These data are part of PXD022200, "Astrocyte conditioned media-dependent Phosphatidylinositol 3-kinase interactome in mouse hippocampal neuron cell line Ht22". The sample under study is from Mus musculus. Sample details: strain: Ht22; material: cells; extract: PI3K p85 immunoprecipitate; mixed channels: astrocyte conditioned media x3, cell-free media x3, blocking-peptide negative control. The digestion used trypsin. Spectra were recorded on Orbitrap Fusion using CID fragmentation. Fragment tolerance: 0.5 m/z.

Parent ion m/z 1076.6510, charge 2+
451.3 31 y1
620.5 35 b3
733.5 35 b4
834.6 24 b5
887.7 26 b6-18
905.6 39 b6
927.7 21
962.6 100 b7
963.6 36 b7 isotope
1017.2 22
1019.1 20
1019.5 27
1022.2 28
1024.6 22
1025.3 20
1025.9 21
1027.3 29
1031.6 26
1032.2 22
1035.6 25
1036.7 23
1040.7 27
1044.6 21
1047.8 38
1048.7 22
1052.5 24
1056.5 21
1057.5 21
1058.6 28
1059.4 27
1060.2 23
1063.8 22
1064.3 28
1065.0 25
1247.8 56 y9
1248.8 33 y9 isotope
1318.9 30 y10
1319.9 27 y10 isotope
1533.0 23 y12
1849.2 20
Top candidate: [iTRAQ8plex]-ALMLTAGLPELTSVK[iTRAQ8plex]
Probability: 70%
Next best: none